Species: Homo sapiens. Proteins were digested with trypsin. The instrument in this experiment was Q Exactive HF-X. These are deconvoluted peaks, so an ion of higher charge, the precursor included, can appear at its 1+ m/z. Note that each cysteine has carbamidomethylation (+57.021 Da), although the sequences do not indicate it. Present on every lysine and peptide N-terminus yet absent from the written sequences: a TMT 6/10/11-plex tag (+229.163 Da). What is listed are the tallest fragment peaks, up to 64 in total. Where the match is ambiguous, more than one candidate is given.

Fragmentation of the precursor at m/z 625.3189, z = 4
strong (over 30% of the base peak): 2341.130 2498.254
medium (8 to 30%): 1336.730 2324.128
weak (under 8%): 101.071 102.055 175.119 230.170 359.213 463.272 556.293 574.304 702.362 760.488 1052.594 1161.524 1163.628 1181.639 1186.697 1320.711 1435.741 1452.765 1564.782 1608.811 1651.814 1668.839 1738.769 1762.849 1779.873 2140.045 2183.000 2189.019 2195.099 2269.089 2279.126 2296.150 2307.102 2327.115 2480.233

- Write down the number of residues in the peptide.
  The peptide has 16 residues.

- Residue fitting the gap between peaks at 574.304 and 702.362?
  The gap comes to 128.058. The residue that fits is glutamine (Q), residue mass 128.059.

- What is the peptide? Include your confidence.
  1. ESQQQSEDREYEVKER, probability 99%

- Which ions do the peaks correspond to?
  175.119 → y1
760.488 → y4
1052.594 → y6
1181.639 → y7
1452.765 → y9
1668.839 → y11
2140.045 → y15
359.213 → b1
574.304 → b3
702.362 → b4
1161.524 → b8
1738.769 → b12
2195.099 → b14
2324.128 → b15
1163.628 → y7-18
1320.711 → y8-17
1435.741 → y9-17
1564.782 → y10-17
1651.814 → y11-17
1779.873 → y12-17
556.293 → b3-18
2307.102 → b15-17
2296.150 → a15
2498.254 → prec
101.071 → imm(Q)
102.055 → imm(E)
230.170 → tag ion

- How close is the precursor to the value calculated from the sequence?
  By calculation the m/z is 625.3185, which means an error of +0.6 ppm.

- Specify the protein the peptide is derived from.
  Sterile alpha motif domain-containing protein 9 (SAMD9, Q5K651), residues 1165 to 1180.